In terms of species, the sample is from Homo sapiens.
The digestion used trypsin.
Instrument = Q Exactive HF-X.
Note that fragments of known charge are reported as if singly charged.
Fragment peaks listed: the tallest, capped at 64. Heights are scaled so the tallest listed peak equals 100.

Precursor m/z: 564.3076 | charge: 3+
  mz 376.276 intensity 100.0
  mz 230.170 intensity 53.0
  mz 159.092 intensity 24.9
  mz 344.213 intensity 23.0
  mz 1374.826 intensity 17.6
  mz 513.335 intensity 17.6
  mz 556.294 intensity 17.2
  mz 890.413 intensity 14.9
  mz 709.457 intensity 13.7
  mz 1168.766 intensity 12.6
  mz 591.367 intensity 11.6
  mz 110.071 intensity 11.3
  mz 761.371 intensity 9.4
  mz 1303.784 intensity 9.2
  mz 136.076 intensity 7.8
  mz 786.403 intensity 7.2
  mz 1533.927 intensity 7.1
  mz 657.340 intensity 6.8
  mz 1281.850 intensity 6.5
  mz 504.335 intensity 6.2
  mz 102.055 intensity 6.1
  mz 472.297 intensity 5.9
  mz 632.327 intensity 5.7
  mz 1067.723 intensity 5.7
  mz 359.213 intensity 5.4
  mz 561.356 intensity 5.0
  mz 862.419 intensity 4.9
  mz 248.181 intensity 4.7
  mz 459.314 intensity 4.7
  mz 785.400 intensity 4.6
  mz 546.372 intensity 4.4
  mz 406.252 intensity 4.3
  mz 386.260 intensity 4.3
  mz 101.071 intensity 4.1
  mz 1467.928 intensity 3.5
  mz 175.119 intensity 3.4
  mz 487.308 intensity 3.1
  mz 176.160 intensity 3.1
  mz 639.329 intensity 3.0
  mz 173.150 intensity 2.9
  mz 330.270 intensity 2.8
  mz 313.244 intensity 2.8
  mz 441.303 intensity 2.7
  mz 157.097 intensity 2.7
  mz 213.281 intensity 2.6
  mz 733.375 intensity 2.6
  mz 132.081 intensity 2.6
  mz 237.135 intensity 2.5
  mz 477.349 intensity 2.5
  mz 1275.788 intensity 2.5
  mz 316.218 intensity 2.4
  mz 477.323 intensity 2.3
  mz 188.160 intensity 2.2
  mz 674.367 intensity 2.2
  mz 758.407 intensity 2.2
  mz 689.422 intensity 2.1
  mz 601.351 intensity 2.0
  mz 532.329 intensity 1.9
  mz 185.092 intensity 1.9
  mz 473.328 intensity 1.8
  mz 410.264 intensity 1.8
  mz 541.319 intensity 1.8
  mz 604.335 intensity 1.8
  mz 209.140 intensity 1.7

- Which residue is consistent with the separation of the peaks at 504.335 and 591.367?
  Observed difference: 87.032. Matching residue: serine (S). Residue mass: 87.032.

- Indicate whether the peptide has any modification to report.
  Yes, modified as follows: a TMT 6/10/11-plex tag on the N-terminus, carbamidomethylation on C3 and a TMT 6/10/11-plex tag on K10.

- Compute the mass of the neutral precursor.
  1689.901 Da, which is the difference m/z − 1.00728 multiplied by 3.

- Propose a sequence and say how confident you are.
  - (+229.16)-ELC(+57.02)EELPSQK(+229.16) (almost certain)

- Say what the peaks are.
  376.276 = y1 | 504.335 = y2 | 591.367 = y3 | 359.213 = b1 | 472.297 = b2 | 632.327 = b3 | 761.371 = b4 | 890.413 = b5 | 487.308 = y2-NH3 | 604.335 = a3 | 733.375 = a4 | 862.419 = a5 | 101.071 = imm Q | 102.055 = imm E | 230.170 = cleaved tag